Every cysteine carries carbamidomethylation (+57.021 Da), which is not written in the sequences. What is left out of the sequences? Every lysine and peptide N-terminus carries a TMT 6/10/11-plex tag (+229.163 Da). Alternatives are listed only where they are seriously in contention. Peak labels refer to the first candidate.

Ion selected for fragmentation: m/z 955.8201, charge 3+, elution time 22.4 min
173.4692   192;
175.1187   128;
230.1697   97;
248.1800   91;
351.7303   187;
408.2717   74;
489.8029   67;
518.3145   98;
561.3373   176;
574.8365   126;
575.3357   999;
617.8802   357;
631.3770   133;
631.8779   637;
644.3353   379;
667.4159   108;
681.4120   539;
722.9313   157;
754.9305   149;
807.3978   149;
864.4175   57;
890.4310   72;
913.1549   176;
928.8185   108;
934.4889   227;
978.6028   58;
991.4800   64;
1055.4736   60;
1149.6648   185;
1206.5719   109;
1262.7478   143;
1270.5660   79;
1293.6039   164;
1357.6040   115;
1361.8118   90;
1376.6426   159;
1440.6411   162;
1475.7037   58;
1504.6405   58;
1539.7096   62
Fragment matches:
m/z 175.1187: y1+ +R
m/z 644.3353: y6+
m/z 807.3978: y7+ +Y
m/z 1055.4736: y9+ +TM[Oxidation]
m/z 1270.5660: y12+ +GGT
m/z 1357.6040: y13+ +S
m/z 1504.6405: y14+ +M[Oxidation]
m/z 351.7303: b2++ +KD
m/z 408.2717: b3++ +L
m/z 978.6028: b4+ +Y
m/z 489.8029: b4++
m/z 518.3145: b5++ +G
m/z 1149.6648: b6+ +N
m/z 575.3357: b6++
m/z 1262.7478: b7+ +I
m/z 631.8779: b7++
m/z 1361.8118: b8+ +V
m/z 681.4120: b8++
m/z 754.9305: b9++ +M[Oxidation]
m/z 890.4310: y8-CH4SO+
m/z 991.4800: y9-CH4SO+
m/z 1206.5719: y12-CH4SO+
m/z 1293.6039: y13-CH4SO+
m/z 1440.6411: y14-CH4SO+
m/z 1539.7096: y15-CH4SO+
m/z 934.4889: precursor-CH4SO+++
m/z 230.1697: whole tag
Peptide call: KDLYGNIVM[Oxidation]SGGTTM[Oxidation]YPGLSDR 0.99
Molecular formula: C118[13C]8H203N29[15N]2O40S2
Calculated monoisotopic mass: 2864.4454 Da
Explained intensity: 73%
Bond coverage: 13 of 21
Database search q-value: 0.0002
From protein: Actin (CTHT_0062070, G0SE15)
Organism: Chaetomium thermophilum
Measured neutral mass: 2864.438 Da

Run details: organism=Thermochaetoides thermophila. Recorded for this sample: strain: CGMCC 3.17990; material: mycelium; medium: CCM medium; time: 3 days growth; temperature: 30, 50 and 55 °C mixed in one TMT set; fraction: 15. Protease used: trypsin. Instrument: Q Exactive Plus (fragmentation by HCD).